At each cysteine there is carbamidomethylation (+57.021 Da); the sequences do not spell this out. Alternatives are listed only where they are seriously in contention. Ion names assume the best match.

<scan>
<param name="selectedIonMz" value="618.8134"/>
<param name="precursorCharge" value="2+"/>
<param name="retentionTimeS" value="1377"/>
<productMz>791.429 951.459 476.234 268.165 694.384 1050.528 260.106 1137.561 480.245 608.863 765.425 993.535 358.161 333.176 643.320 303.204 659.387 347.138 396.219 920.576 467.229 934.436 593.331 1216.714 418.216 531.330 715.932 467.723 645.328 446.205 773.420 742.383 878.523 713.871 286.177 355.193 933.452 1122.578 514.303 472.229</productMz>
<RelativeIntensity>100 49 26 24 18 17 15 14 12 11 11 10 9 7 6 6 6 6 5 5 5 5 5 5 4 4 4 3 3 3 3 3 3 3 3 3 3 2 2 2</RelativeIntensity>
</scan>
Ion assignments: internal-VC = 260.106 | b3-H2O = 268.165 | b3 = 286.177 | y3 = 333.176 | internal-SVC = 347.138 | y7(2+) = 396.219 | b4 = 446.205 | y8-H2O(2+) = 467.229 | y8-NH3(2+) = 467.723 | y8(2+) = 476.234 | y4 = 480.245 | y5 = 593.331 | internal-PTLFGE = 645.328 | y7-H2O = 773.420 | y7 = 791.429 | y8-H2O = 933.452 | y8-NH3 = 934.436 | y8 = 951.459 | y9 = 1050.528 | y10 = 1137.561
Suggested sequence: VSVCPTLFGEK
Probability correct: 90%
Modifications: only the fixed ones; Theoretical neutral mass: 1235.6220 Da; Backbone bonds with an ion: 7 of 10; Protein match: Type IV pilus assembly ATPase PilB (pilB, Q1D098); Residues: 268-278; Taxon: Myxococcus xanthus; Neutral mass: 1235.612 Da

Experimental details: The material is from Myxococcus xanthus. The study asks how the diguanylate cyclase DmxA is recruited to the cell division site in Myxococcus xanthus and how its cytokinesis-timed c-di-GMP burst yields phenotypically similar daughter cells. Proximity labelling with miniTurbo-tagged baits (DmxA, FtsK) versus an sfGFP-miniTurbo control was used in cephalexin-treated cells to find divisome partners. The sample was digested using trypsin. Measured on Orbitrap Exploris 480 (HCD).